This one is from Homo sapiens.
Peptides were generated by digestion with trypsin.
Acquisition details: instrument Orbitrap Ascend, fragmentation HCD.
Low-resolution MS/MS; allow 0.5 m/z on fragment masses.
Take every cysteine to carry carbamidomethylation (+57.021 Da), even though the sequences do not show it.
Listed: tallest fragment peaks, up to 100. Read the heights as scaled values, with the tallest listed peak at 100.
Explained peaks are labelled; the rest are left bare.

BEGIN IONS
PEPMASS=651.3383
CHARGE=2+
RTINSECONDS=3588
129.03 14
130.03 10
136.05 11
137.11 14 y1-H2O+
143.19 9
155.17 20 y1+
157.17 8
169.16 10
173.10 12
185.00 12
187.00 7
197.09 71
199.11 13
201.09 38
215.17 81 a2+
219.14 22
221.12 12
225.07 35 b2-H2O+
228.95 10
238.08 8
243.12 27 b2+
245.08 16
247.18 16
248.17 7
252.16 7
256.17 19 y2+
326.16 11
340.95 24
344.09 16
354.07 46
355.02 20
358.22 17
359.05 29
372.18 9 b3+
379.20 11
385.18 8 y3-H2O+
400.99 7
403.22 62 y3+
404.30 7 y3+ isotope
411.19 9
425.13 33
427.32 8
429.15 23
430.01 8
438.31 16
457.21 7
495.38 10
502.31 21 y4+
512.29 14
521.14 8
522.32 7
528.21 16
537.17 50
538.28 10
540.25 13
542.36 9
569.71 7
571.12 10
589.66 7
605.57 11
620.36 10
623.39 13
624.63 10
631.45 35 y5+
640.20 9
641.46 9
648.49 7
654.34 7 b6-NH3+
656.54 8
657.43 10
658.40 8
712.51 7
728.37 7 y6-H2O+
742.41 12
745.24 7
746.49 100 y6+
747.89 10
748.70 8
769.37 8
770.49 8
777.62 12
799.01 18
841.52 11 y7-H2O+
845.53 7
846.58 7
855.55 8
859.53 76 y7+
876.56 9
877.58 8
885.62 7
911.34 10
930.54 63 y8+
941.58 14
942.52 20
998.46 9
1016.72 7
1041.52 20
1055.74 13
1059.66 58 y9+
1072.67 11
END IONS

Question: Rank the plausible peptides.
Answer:
* ELEALDEVFTK[+8.0142] (almost certain, 99%)

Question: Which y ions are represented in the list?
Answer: y1, y2, y3, y4, y5, y6, y7, y8 and y9.

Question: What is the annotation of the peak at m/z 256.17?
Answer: The signal at m/z 256.17 is annotated y2+: the last 2 residues (TK), charge 1+.

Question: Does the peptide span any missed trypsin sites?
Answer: Zero missed sites.